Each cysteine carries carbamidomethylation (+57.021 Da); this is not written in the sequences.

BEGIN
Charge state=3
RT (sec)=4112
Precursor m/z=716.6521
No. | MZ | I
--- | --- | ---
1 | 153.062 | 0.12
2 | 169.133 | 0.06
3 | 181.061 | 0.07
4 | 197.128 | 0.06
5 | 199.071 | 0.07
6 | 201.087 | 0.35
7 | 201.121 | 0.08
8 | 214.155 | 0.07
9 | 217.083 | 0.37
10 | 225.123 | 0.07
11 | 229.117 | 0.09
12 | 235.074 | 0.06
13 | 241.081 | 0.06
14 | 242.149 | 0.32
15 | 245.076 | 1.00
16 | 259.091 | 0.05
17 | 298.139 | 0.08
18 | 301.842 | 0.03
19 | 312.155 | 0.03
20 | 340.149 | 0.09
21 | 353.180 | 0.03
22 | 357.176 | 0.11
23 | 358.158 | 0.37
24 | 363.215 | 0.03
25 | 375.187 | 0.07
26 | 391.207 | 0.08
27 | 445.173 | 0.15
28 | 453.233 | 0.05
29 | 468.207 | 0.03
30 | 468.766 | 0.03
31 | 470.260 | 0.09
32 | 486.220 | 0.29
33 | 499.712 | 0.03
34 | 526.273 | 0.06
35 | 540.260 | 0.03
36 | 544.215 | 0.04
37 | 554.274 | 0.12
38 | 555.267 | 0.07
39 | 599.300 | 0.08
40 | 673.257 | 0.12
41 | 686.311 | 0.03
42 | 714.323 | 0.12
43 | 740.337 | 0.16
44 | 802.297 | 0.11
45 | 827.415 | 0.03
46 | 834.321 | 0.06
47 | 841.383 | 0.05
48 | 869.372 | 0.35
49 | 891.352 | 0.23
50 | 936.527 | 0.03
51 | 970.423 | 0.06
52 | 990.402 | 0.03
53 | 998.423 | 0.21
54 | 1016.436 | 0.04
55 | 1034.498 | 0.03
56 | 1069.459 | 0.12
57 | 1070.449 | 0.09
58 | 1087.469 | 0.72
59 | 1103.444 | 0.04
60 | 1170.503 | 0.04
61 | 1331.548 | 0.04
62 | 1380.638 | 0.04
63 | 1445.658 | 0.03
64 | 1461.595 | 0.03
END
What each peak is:
245.076  b2
1087.469  y10
217.083  a2
358.158  b3
201.087  y2-H2O
242.149  int LQ
486.220  b4
891.352  y8
1069.459  y10-H2O
554.274  int PVGHY
714.323  b6
357.176  int QID
340.149  b3-H2O
229.117  int ID
470.260  int LQID
599.300  b5
201.121  int LS
391.207  int PVGH
214.155  int LQ-CO
235.074  int SM[Oxidation]
241.081  int EE-H2O
169.133  int PV-CO
197.128  int PV
834.321  y7
259.091  int EE
1170.503  y11-CH4SO
468.207  b4-H2O
990.402  y9
827.415  b7
Sequences that fit: {"DELQIDLSM[Oxidation]PVGHYGEEEA": "firm"}
Mods: oxidation on M9
Elemental formula: C91H138N22O36S
Error: -0.9 ppm
Bonds covered: 10 of 18
Protein match: ferroxidase (SMACR_08169, A0A8S8ZNX5)
Position in protein: 187-205
Taxon: Sordaria macrospora
Measured neutral mass: 2146.934 Da
Order taken from the database: D1-E2, S8-M9, H13-A19

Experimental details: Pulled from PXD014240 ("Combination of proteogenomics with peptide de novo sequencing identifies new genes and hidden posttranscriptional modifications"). Origin (species): Sordaria macrospora. Peptides were produced with trypsin as the protease.